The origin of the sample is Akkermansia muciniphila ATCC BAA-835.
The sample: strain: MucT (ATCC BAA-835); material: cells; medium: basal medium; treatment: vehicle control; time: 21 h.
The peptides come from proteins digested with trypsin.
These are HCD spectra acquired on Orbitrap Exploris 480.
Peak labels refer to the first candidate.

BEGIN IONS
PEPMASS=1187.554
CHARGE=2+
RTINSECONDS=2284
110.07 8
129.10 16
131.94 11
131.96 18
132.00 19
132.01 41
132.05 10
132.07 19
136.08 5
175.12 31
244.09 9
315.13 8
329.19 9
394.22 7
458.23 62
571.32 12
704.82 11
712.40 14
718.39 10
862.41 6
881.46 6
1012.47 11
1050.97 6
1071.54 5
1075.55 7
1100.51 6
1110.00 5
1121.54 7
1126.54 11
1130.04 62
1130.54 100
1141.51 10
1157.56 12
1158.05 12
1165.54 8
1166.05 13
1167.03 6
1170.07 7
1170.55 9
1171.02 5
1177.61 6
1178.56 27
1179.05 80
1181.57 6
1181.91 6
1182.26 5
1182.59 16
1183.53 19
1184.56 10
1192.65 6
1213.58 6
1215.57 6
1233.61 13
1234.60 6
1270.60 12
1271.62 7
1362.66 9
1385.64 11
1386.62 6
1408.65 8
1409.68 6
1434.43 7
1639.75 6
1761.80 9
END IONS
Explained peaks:
m/z 175.12: y1
m/z 712.40: y6
m/z 1075.55: y9
m/z 1233.61: y11
m/z 1362.66: y12
m/z 1130.04: y19 2+
m/z 1012.47: b8
m/z 1141.51: b9
m/z 1050.97: b18 2+
m/z 1100.51: b19 2+
m/z 394.22: y3-NH3
m/z 1121.54: y19-NH3 2+
m/z 1178.56: parent-H2O 2+
m/z 1179.05: parent-NH3 2+
m/z 110.07: immonium H
m/z 136.08: immonium Y
m/z 1130.54: y19 2+ 13C
Hits:
1) DRMGYLFEEGTFSEIGMHVR (90%)
Chemical formula: C104H156N28O32S2
Theoretical neutral mass: 2373.0882 Da
Matched intensity: 44%
Cleavages seen: 7 of 19
Protein match: Carboxyl transferase (Amuc_0201, B2UM96)
Organism: Akkermansia muciniphila
Measured neutral mass: 2373.093 Da
Stretches of unproven order: R2-E8, G10-T11, F12-E14, I15-H18